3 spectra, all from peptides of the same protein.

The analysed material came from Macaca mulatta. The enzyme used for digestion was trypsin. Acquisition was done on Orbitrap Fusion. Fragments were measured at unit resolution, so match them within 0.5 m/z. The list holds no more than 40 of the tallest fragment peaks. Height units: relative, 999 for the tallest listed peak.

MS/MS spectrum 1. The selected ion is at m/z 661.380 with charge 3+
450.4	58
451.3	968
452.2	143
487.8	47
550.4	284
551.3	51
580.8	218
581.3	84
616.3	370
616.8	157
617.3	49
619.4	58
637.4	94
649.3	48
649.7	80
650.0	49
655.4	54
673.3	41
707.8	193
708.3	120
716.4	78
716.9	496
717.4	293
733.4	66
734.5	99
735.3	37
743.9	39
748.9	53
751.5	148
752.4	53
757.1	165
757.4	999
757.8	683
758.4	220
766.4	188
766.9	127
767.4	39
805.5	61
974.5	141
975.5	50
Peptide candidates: {"[TMTpro]-AQLVEEWANSVK[TMTpro]": "very high"}
Annotated peaks: 451.3 (y1), 550.4 (y2), 637.4 (y3), 751.5 (y4), 716.4 (b4), 974.5 (b6), 487.8 (b6++), 580.8 (b7++), 616.3 (b8++), 673.3 (b9++), 716.9 (b10++), 766.4 (b11++), 619.4 (y3-H2O), 733.4 (y4-H2O), 734.5 (y4-NH3), 805.5 (y5-NH3), 707.8 (b10-H2O++), 757.4 (b11-H2O++), 452.2 (y1 iso1), 551.3 (y2 iso1), 735.3 (y4-NH3 iso1), 752.4 (y4 iso1), 975.5 (b6 iso1)

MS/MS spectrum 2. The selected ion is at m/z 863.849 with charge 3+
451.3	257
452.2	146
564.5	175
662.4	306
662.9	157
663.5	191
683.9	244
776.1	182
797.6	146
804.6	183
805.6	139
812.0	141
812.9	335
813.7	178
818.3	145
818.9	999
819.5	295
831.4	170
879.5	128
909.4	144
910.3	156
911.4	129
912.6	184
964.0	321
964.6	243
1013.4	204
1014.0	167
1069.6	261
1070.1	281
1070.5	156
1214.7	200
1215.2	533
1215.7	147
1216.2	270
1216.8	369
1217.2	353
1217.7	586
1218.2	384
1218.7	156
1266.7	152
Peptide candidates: {"[TMTpro]-FTVEQEIDLK[TMTpro]DVLK[TMTpro]": "very high"}
Annotated peaks: 451.3 (y1), 564.5 (y2), 662.4 (y6++), 1069.6 (y13++), 909.4 (b5), 1266.7 (b8), 964.0 (b11++), 1013.4 (b12++)

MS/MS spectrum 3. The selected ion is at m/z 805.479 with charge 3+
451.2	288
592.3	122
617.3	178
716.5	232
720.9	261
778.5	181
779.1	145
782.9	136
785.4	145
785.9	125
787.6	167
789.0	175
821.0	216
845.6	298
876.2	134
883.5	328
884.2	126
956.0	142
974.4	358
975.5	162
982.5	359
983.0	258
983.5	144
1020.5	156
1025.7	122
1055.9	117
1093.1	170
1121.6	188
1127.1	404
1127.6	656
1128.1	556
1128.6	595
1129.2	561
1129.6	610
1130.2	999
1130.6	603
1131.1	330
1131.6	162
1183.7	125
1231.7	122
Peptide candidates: {"[TMTpro]-AQLVEEWANSVK[TMTpro]K[TMTpro]": "very high"}
Annotated peaks: 451.2 (y1), 883.5 (y2), 1183.7 (y5), 592.3 (y5++), 720.9 (y7++), 785.4 (y8++), 956.0 (y11++), 1020.5 (y12++), 617.3 (b3), 716.5 (b4), 845.6 (b5), 974.4 (b6), 1231.7 (b8), 983.0 (b12++), 975.5 (b6 iso1)

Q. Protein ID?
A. Neuroserpin (SERPINI1, F6V360).

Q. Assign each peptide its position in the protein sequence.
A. AQLVEEWANSVK (273-284), AQLVEEWANSVKK (273-285), FTVEQEIDLKDVLK (295-308).

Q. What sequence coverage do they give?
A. Of 410 residues, they cover 27 (7%).